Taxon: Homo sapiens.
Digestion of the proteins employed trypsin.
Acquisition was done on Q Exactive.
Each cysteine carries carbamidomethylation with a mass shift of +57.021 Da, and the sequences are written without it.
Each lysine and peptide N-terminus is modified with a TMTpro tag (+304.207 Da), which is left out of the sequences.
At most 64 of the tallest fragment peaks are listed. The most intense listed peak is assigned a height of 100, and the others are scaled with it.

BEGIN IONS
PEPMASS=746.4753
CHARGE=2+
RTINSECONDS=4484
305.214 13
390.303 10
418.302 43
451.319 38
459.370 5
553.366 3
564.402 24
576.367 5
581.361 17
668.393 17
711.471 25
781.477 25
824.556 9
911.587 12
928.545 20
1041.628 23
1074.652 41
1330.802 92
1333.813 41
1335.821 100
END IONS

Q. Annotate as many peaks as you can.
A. 418.302 b1 | 1074.652 y6 | 451.319 y1 | 781.477 b4 | 711.471 y3 | 564.402 y2 | 1041.628 b6 | 928.545 b5 | 581.361 b2 | 668.393 b3 | 305.214 tag ion | 911.587 y5 | 390.303 a1 | 824.556 y4 | 553.366 a2

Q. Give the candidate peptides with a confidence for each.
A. LYSLFLK
Confidence: very likely, 95%
Other contenders: LYSIFIK - long shot, 5%

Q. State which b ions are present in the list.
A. b1, b2, b3, b4, b5 and b6.

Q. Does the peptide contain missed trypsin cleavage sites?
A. Zero missed sites.

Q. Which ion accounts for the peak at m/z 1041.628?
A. Peak at m/z 1041.628, assigned b6: the first 6 residues (LYSLFL), charge 1+.

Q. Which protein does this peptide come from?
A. Succinate--CoA ligase [ADP-forming] subunit beta, mitochondrial (SUCLA2, Q9P2R7), residues 243 to 249; number of other genes with the same peptide: 1.